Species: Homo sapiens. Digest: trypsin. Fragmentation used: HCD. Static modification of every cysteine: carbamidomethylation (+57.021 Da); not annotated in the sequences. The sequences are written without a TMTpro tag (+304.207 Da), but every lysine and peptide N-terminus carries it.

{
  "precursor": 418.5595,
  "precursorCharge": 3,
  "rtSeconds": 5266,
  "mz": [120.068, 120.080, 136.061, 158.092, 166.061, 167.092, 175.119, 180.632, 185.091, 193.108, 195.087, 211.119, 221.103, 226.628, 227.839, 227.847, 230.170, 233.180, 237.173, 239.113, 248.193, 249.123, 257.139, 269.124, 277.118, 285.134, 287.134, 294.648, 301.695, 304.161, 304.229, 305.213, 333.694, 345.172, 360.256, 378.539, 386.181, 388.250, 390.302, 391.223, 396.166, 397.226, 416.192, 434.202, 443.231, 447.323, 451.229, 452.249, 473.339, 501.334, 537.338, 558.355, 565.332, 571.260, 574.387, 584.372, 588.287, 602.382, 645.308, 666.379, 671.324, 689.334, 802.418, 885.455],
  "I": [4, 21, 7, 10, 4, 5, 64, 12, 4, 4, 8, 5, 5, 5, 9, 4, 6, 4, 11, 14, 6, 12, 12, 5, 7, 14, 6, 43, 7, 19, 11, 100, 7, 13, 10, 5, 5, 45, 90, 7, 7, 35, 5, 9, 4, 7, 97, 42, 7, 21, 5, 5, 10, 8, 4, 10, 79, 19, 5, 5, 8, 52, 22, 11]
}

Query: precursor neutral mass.
From (m/z − 1.00728) × 3 we get 1252.657 Da.

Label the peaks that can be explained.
[(175.119, "y1"), (304.161, "y2"), (451.229, "y3"), (588.287, "y4"), (294.648, "y4 2+"), (689.334, "y5"), (345.172, "y5 2+"), (802.418, "y6"), (452.249, "b1"), (565.332, "b2"), (666.379, "b3"), (158.092, "y1-NH3"), (287.134, "y2-NH3"), (434.202, "y3-NH3"), (571.260, "y4-NH3"), (671.324, "y5-H2O"), (501.334, "b2-CH4SO"), (602.382, "b3-CH4SO"), (537.338, "a2"), (397.226, "p-CH4SO 3+"), (211.119, "internal-TH-CO"), (221.103, "internal-TH-H2O"), (239.113, "internal-TH"), (249.123, "internal-FE-CO"), (257.139, "internal-HF-CO"), (277.118, "internal-FE"), (285.134, "internal-HF"), (386.181, "internal-THF"), (120.080, "immonium F"), (305.213, "cleaved tag")]

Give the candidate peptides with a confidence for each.
M[Oxidation]ITHFER - firm